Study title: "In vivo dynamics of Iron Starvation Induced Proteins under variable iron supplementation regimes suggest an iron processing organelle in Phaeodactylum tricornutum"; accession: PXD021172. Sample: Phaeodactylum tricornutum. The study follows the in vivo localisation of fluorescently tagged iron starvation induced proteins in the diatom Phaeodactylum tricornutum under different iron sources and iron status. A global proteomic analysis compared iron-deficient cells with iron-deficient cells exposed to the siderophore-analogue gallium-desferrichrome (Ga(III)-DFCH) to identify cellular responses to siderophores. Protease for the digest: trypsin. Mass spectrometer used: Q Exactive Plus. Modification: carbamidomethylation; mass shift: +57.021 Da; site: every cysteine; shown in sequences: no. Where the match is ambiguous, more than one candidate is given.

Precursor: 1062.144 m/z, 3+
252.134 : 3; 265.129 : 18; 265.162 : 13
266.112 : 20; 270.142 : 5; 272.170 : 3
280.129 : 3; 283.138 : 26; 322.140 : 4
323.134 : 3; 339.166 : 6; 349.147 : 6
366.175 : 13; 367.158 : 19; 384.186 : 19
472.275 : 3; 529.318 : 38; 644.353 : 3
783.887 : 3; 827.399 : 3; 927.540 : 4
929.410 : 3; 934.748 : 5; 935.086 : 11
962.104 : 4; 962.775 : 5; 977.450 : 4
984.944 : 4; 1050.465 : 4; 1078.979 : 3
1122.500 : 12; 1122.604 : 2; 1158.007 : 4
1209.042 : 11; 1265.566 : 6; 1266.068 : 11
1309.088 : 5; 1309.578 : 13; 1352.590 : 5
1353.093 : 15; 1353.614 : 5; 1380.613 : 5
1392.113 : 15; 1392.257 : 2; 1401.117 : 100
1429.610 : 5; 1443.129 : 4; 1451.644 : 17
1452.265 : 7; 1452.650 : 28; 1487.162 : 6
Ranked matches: {"NPATPSSNTASSTSSGNGSSSSSTSVAEDTRPR": "strong"}
Mods: none
Calculated mass: 3183.4148 Da
Matched intensity: 74%
Bond coverage: 13 of 32
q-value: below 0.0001
Neutral mass: 3183.410 Da
Residues the ladder does not order: N1-P2, N8-T9, S12-T13, S14-E28, T30-R31, P32-R33
Ion assignments: 252.134 -> internal PAT-H2O, 265.129 -> b3-H2O, 265.162 -> y4^2, 266.112 -> b3-NH3, 270.142 -> internal PAT, 272.170 -> y2, 283.138 -> b3, 366.175 -> b4-H2O, 367.158 -> b4-NH3, 384.186 -> b4, 529.318 -> y4, 644.353 -> y5, 827.399 -> y7-NH3, 984.944 -> y20^2, 1078.979 -> y22^2, 1122.500 -> y23^2, 1158.007 -> y24^2, 1265.566 -> y26^2, 1266.068 -> y26^2+i, 1309.088 -> y27^2, 1352.590 -> y28^2, 1353.093 -> y28^2+i, 1392.113 -> y29-H2O^2, 1401.117 -> y29^2, 1429.610 -> b16-H2O, 1443.129 -> y30-NH3^2, 1451.644 -> y30^2, 1487.162 -> y31^2